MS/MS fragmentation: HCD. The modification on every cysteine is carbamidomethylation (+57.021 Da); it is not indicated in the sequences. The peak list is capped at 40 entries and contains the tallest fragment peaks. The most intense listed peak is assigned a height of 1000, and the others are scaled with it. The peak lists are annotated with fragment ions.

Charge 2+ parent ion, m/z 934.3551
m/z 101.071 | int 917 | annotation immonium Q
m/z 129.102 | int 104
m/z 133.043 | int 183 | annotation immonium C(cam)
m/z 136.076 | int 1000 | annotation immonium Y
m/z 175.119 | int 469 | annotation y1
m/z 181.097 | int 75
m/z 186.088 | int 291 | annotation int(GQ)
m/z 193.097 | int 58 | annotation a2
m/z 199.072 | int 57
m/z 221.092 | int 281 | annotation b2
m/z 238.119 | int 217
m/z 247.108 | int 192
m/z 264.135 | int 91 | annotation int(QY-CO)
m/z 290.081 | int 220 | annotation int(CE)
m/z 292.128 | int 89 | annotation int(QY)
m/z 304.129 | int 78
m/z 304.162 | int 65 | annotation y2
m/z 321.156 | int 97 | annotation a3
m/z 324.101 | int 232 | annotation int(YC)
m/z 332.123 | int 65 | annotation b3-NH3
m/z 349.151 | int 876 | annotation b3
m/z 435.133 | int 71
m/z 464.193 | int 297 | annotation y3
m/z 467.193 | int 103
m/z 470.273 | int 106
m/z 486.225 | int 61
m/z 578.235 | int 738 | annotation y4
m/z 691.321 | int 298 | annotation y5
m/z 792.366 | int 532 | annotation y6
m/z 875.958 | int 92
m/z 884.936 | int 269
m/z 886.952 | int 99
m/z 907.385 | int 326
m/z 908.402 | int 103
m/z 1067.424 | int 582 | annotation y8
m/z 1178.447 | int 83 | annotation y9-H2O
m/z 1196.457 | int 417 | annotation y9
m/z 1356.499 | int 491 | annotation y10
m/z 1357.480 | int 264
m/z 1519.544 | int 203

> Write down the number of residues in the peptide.
Residues: 14.

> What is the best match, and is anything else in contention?
YGQYCECDTINCER - 0.99